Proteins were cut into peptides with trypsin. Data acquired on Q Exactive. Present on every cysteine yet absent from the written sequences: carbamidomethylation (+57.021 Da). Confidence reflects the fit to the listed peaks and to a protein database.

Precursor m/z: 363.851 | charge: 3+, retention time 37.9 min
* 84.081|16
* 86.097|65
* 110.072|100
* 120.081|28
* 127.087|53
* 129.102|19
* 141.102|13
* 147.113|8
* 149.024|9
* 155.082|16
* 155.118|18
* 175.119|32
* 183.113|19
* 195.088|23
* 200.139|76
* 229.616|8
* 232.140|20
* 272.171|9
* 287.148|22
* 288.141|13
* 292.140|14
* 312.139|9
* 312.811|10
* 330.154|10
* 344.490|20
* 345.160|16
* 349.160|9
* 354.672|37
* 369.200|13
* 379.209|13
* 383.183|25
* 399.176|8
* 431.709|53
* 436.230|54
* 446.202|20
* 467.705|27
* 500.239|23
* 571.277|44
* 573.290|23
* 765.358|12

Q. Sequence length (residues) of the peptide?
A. The peptide has 10 residues.

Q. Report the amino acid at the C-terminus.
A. R, that is, arginine.

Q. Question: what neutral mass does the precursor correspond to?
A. 1088.531 Da, i.e. (m/z − 1.00728) × 3.

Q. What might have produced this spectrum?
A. NLPGHAMGHR [very strong]

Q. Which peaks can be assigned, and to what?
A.
y1+: 175.119
y3+: 369.200
y4+: 500.239
y5+: 571.277
y6++: 354.672
y7+: 765.358
y7++: 383.183
y8++: 431.709
y8+++: 288.141
a2+: 200.139
PG-CO internal: 127.087
PG internal: 155.082
GH internal: 195.088
PGH internal: 292.140
Imm-L/I: 86.097
Imm-H: 110.072